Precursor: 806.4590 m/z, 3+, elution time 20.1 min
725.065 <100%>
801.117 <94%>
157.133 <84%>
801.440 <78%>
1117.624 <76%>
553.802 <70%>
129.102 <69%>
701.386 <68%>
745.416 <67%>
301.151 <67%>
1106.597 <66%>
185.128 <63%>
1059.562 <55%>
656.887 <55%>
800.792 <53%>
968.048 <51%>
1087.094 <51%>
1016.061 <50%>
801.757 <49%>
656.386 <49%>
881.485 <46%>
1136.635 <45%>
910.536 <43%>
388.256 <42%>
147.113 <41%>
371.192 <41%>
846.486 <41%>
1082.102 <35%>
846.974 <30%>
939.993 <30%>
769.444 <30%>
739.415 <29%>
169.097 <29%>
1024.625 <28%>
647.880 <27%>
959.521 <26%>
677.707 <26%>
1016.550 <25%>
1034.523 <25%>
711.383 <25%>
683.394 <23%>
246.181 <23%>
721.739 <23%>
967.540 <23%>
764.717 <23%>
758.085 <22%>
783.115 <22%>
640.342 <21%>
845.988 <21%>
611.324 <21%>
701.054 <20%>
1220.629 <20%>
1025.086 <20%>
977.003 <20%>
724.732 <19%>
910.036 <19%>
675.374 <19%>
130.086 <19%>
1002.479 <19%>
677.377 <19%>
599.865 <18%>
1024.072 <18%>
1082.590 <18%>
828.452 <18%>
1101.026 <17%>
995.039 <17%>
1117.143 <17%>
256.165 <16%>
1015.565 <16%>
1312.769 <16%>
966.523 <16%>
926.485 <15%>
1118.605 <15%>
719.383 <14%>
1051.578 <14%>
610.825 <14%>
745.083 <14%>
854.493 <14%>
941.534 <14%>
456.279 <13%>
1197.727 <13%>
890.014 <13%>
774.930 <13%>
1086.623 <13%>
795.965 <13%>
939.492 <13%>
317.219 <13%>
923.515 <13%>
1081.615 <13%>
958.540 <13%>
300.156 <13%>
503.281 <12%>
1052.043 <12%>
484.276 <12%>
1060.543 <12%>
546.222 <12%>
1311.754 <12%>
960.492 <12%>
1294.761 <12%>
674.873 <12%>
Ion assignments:
y1-H2O 129.102
y1-NH3 130.086
y1 147.113
a2 157.133
b2 185.128
y2 246.181
b3 256.165
int(LAD) 300.156
y3 317.219
b4 371.192
y4 388.256
a5 456.279
b5 484.276
y5 503.281
y11 2+ 553.802
y12 2+ 610.825
y12 2+ isotope 611.324
y6 640.342
b12-NH3 2+ 647.880
b12 2+ 656.386
b12 2+ isotope 656.887
y13 2+ 674.873
y13 2+ isotope 675.374
y7 711.383
y21 3+ 745.083
parent-NH3 3+ 800.792
b8 828.452
y16 2+ 845.988
y16 2+ isotope 846.486
y9 881.485
y17 2+ 910.036
b9-H2O 923.515
b9 941.534
y18-H2O 2+ 958.540
y18 2+ 967.540
y18 2+ isotope 968.048
b19 2+ 1015.565
y19 2+ 1024.072
y20 2+ 1081.615
y11 1106.597
b11 1197.727
y12 1220.629
b12-NH3 1294.761
b12 1311.754
Best hit: ALADLDKTIKKNPQGLAHDAAVK 0.99
Chemical formula: C106H181N31O33 | Mass error: +4.7 ppm | Share of listed intensity explained: 43% | Species: Akkermansia muciniphila | Neutral mass: 2416.355 Da | Order not shown by the fragments: A1-L2, P13-Q14, G15-L16

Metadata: The sample derives from Akkermansia muciniphila ATCC BAA-835. Cleavage enzyme: trypsin. Peptides were fragmented with HCD and the spectra were recorded on Orbitrap Exploris 480.